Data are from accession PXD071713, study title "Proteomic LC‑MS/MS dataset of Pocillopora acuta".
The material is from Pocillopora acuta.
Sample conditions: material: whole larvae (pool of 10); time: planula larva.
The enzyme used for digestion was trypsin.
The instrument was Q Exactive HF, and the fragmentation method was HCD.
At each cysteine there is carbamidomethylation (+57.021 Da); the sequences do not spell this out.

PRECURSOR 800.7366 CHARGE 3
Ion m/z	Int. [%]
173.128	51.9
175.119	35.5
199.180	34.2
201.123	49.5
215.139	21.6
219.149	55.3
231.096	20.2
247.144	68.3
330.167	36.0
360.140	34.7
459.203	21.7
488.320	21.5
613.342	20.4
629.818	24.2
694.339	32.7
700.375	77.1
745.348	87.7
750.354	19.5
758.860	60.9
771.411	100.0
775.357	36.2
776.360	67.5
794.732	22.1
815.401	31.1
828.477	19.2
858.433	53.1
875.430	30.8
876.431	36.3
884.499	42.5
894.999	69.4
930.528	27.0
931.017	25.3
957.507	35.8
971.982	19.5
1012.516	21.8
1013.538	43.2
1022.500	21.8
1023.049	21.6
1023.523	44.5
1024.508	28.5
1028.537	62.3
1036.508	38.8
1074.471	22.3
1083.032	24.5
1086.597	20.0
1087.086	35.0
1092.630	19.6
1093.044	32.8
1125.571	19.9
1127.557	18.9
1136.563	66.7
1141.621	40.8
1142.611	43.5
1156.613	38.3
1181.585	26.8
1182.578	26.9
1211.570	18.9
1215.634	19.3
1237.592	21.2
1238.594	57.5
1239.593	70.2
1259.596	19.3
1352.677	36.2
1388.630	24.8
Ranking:
1) KSLESERDELAEELASSTHLR - confident
Modifications: none
Chemical formula: C99H166N30O39
Theoretical neutral mass: 2399.1928 Da
Precursor mass error: -2.0 ppm
Explained intensity: 30%
Bond coverage: 11 of 20
Order not shown by the fragments: S5-A11, S17-L20
Labelled peaks:
mz,ion
175.119,y1 +R
613.342,y5
700.375,y6 +S
771.411,y7 +A
884.499,y8 +L
1013.538,y9 +E
971.982,y17^2+
1036.508,y18^2+ +E
1093.044,y19^2+ +L
1136.563,y20^2+ +S
629.818,b11^2+
694.339,b12^2+ +E
758.860,b13^2+ +E
815.401,b14^2+ +L
1127.557,y20-H2O^2+
750.354,b13-NH3^2+
794.732,precursor-H2O^3+
330.167,int SLE